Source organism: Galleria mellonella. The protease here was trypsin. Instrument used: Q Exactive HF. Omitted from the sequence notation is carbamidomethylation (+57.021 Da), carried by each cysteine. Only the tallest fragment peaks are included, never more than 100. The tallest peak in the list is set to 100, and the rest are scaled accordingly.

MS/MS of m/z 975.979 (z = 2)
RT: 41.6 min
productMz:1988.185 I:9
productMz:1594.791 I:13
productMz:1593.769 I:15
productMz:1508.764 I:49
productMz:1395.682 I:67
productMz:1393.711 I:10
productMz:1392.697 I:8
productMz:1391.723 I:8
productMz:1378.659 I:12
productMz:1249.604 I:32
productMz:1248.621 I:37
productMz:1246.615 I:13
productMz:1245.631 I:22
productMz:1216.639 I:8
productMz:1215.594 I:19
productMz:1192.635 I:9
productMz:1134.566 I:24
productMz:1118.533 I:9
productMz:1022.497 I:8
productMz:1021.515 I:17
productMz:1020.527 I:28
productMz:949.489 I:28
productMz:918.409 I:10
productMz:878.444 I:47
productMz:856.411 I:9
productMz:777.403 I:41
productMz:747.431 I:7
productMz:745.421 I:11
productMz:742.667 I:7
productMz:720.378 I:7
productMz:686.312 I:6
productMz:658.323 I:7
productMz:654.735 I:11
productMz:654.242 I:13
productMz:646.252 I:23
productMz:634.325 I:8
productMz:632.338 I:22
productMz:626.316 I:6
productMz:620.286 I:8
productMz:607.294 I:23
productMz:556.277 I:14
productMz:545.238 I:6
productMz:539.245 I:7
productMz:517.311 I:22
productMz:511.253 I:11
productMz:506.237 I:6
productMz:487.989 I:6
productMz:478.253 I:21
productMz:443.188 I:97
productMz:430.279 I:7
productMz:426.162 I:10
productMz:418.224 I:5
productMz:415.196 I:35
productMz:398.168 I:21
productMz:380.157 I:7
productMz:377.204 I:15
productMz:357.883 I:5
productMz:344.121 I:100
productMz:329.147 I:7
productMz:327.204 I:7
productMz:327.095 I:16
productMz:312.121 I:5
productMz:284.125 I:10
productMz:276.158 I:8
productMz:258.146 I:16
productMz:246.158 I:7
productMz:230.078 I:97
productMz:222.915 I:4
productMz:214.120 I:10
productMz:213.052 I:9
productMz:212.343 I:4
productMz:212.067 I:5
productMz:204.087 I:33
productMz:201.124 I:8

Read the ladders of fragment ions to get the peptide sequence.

The precursor ion (m/z 975.979, charge 2+) has a neutral mass of 1949.943 Da.

y ions, from the C-terminus, starting at water plus a proton (19.018):
y2 276.158: +257.140 = tentatively E + K, or R + T, order unknown
y3 377.204: +101.046 = T
y4 478.253: +101.049 = T
y5 607.294: +129.041 = E
y6 720.378: +113.084 = L/I
y7 777.403: +57.025 = G
y8 878.444: +101.041 = T
y9 949.489: +71.045 = A
y10 1020.527: +71.038 = A
y11 1134.566: +114.039 = N
y12 1248.621: +114.055 = N
y13 1395.682: +147.061 = F
y14 1508.764: +113.082 = L/I
Interval from the last y ion to the full peptide (MH+): 442.19 = an unassigned stretch

b ions: N-terminus first, starting mass one proton (1.007):
b2 230.078: +229.071 = tentatively D + N, order unknown
b3 344.121: +114.043 = N
b4 443.188: +99.067 = V
b5 556.277: +113.089 = L/I

From these steps alone: <229.071>NVLFNNAATGLETT<257.140>. Mass does not tell L from I, so L stands for either.

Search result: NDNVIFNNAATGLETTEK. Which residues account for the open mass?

229.071 Da is ND, whose residues add up to 229.070.
257.140 Da is EK, whose residues add up to 257.138.
Whole peptide: calculated 1949.933 Da, measured 1949.943.

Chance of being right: 99%
Peak assignments: {"b2-H2O": 212.067, "b2-NH3": 213.052, "internal NV": 214.120, "b2": 230.078, "y2-H2O": 258.146, "y2": 276.158, "b3-NH3": 327.095, "internal NVI": 327.204, "internal DNV": 329.147, "b3": 344.121, "y3": 377.204, "a4": 415.196, "b4-NH3": 426.162, "b4": 443.188, "y4": 478.253, "b5-NH3": 539.245, "b5": 556.277, "y5": 607.294, "b6-NH3": 686.312, "y6": 720.378, "y7": 777.403, "y8": 878.444, "y9": 949.489, "y10": 1020.527, "y11": 1134.566, "y12": 1248.621, "y13-NH3": 1378.659, "y13": 1395.682, "y14": 1508.764}